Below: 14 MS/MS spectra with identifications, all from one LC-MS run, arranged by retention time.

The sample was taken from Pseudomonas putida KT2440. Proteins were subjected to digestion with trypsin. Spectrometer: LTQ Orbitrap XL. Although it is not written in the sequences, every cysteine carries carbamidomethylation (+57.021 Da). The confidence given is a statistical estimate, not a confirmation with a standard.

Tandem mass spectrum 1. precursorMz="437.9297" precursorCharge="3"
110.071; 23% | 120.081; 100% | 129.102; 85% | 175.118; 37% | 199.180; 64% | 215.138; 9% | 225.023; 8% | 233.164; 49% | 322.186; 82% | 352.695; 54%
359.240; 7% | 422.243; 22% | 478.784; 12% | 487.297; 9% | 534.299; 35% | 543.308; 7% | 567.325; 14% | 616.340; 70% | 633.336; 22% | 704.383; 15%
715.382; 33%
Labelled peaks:
  175.12 y1
  359.24 y3
  487.30 y4
  715.38 y6
  422.24 y7^2
  478.78 y8^2
  543.31 y9^2
  534.30 y9-H2O^2
  199.18 a2
Possible peptides:
1. LIELKNNQLAR [0.99]

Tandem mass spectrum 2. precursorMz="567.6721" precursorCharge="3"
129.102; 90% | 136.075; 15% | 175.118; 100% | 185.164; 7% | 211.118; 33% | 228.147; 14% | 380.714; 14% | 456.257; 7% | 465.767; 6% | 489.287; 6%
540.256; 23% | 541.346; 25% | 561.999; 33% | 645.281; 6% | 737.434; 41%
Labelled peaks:
  175.12 y1
  737.43 y13^2
  228.15 b2
  380.71 b7^2
  465.77 b9^2
  211.12 b2-NH3
  562.00 precursor-NH3^3
Possible peptides:
1. ARPHQLGVALEVVRR [0.90]

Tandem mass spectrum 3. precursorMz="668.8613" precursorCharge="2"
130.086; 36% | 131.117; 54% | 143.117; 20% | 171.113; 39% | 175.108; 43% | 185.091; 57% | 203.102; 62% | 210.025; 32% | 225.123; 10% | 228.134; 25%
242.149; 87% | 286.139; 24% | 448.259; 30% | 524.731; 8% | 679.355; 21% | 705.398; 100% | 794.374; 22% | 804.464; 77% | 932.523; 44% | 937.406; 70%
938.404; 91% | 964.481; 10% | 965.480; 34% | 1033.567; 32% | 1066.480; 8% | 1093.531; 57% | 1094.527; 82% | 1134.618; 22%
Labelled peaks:
  448.26 y4
  705.40 y7
  804.46 y8
  932.52 y9
  1033.57 y10
  1134.62 y11
  203.10 b2
  130.09 y1-NH3
  185.09 b2-H2O
  286.14 b3-H2O
  175.11 a2
  143.12 internal AV-CO
  171.11 internal AV
  228.13 internal QV
Possible peptides:
1. TTTTQVSAVGMIK [0.99]

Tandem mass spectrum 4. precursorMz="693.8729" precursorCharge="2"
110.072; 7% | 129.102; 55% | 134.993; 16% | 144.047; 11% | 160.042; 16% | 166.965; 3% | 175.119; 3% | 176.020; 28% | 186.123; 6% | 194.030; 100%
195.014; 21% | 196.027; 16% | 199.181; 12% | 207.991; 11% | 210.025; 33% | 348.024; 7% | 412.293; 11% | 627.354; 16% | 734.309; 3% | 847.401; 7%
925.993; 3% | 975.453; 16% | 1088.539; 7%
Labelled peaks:
  175.12 y1
  734.31 y6
  847.40 y7
  975.45 y8
  1088.54 y9
  412.29 b4
Possible peptides:
1. LGKLQLDDMTPR [0.90]

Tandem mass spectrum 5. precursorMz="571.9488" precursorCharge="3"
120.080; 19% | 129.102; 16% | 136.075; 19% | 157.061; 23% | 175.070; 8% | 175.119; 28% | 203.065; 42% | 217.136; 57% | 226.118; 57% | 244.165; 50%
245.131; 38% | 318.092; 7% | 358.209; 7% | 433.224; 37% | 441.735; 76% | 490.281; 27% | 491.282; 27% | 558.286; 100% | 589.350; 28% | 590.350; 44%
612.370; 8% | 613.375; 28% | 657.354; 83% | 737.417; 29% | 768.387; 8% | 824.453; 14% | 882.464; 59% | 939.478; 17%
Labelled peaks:
  244.17 y2
  358.21 y3
  558.29 y5
  657.35 y6
  882.46 y8
  441.74 y8^2
  245.13 b2
  129.10 y1-H2O
  768.39 y7-NH3
  433.22 y8-NH3^2
  217.14 a2
  226.12 internal PQ
Possible peptides:
1. MLMNNLDPQVAENPK [0.90]

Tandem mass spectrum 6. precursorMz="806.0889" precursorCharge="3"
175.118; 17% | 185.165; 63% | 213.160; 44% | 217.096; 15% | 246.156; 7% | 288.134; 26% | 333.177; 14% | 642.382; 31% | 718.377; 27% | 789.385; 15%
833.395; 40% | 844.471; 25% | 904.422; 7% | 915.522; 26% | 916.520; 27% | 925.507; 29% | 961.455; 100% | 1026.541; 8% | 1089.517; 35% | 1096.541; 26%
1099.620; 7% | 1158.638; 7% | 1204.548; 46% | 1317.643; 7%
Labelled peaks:
  175.12 y1
  246.16 y2
  718.38 y6
  833.40 y7
  904.42 y8
  961.46 y9
  1089.52 y11
  1204.55 y12
  1317.64 y13
  213.16 b2
  1099.62 b10
  185.17 a2
Possible peptides:
1. VILSKENTTIIDGAGADTEIEAR [0.90]

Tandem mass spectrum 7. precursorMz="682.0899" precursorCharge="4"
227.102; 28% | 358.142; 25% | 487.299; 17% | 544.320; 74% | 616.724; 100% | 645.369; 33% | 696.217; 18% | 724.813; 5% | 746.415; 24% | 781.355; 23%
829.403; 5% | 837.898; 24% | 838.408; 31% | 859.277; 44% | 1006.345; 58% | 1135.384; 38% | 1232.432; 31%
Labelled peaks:
  487.30 y5
  544.32 y6
  645.37 y7
  746.42 y8
  724.81 b11^2
  781.36 b12^2
  837.90 b13^2
Possible peptides:
1. LCKECENREQTLLFSATTGGAALR [0.90]

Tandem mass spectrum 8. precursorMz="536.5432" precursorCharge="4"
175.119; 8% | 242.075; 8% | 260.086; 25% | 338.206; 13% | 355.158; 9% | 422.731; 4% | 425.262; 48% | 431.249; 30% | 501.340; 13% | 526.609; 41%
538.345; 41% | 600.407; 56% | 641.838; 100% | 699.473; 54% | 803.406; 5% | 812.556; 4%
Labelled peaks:
  175.12 y1
  425.26 y3
  538.35 y4
  338.21 y5^2
  431.25 y6^2
  641.84 b11^2
  803.41 b13^2
  422.73 y6-NH3^2
Possible peptides:
1. SDRLTLLRPDDWHIHLR [0.90]

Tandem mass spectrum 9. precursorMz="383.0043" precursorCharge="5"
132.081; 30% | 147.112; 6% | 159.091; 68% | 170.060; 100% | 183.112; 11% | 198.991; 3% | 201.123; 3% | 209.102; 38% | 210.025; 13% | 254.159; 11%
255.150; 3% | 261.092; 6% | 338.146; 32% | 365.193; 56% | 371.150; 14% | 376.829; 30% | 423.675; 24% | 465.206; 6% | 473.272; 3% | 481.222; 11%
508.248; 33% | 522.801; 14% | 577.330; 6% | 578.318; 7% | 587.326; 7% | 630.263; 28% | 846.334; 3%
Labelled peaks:
  147.11 y1
  473.27 y7^2
  522.80 y8^2
  587.33 y9^2
  209.10 b2
  338.15 b3
  508.25 b5
  578.32 y9-H2O^2
  159.09 imm. W
Possible peptides:
1. AHELGVMEVAHYLWKK [0.90]

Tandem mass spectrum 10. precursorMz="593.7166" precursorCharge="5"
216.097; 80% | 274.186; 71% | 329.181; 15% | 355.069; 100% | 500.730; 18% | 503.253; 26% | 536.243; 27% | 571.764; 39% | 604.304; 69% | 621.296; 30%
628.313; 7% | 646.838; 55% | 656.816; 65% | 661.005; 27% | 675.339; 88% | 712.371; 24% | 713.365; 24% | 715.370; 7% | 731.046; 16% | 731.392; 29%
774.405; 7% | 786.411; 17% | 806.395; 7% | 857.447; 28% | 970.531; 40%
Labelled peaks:
  274.19 y2
  503.25 y4
  604.30 y5
  675.34 y6
  774.41 y7
  500.73 b8^2
  536.24 b9^2
  571.76 b10^2
  621.30 b11^2
  656.82 b12^2
  713.37 b13^2
  806.40 b15^2
  661.01 b19^3
  731.05 b21^3
  216.10 internal TN
Possible peptides:
1. ARDEEYVHAAVALADKLGAPLVATNDVR [0.90]

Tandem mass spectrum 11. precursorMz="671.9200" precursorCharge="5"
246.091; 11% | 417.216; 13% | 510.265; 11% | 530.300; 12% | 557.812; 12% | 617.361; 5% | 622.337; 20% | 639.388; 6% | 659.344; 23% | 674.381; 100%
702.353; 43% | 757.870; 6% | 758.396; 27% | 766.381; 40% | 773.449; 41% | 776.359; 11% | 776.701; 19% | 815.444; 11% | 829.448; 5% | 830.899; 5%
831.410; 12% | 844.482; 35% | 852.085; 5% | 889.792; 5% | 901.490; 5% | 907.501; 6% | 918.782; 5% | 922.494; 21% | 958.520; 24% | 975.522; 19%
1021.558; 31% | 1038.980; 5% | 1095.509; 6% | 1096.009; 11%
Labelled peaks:
  557.81 y9^2
  622.34 y10^2
  702.35 y11^2
  766.38 y12^2
  830.90 y13^2
  1038.98 y16^2
  1095.51 y17^2
  776.36 y18^3
  246.09 b2
  757.87 y12-NH3^2
  1096.01 y17^2 isotope
Possible peptides:
1. NMEGGNSLLLHLDDWEQCEAFFRHPLAR [0.90]

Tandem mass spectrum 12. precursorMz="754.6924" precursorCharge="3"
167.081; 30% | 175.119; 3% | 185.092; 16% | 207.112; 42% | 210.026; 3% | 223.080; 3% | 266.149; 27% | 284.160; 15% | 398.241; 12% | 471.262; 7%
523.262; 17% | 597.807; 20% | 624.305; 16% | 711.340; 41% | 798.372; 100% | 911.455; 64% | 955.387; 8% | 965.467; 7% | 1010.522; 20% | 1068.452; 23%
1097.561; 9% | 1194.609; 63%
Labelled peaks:
  175.12 y1
  523.26 y4
  624.31 y5
  711.34 y6
  798.37 y7
  911.46 y8
  1010.52 y9
  1097.56 y10
  1194.61 y11
  597.81 y11^2
  955.39 b8
  1068.45 b9
  167.08 internal PS-H2O
  185.09 internal PS
  266.15 internal PSV-H2O
  284.16 internal PSV
Possible peptides:
1. WFEAGCFGIPSVLSSTANYR [0.99]

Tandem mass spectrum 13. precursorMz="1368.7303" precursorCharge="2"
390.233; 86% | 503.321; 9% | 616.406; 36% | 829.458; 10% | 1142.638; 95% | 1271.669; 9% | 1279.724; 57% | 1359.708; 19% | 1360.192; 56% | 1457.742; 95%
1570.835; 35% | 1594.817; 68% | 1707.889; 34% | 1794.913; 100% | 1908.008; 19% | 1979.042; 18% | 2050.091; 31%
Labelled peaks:
  390.23 y4
  503.32 y5
  616.41 y6
  1142.64 y11
  1271.67 y12
  1457.74 y14
  1570.84 y15
  1707.89 y16
  1794.91 y17
  1908.01 y18
  1979.04 y19
  2050.09 y20
  829.46 b9
  1279.72 b13
  1594.82 b16
  1359.71 precursor-H2O^2
Possible peptides:
1. IFGGNVVAAISHLGEEPSINDLIGSVK [0.90]

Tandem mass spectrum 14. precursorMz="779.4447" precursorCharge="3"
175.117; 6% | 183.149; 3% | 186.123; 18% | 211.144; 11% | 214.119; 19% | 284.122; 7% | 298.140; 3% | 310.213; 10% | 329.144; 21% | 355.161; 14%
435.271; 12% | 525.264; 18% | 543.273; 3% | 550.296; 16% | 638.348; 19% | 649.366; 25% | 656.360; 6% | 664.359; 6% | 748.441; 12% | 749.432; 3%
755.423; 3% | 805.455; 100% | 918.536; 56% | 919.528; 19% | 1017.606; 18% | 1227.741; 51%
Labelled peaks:
  175.12 y1
  435.27 y3
  550.30 y4
  649.37 y5
  748.44 y6
  805.46 y7
  918.54 y8
  1017.61 y9
  1227.74 y11
  214.12 b2
  329.14 b3
  543.27 b5
  656.36 b6
  755.42 b7
  525.26 b5-H2O
  638.35 b6-H2O
  186.12 a2
  183.15 internal PL-CO
  211.14 internal PL
  284.12 internal GPE
  298.14 internal PEA
  310.21 internal PLV
  355.16 internal GPEA
Possible peptides:
1. NVDLTIVGPEAPLVIGVVDLFR [0.99]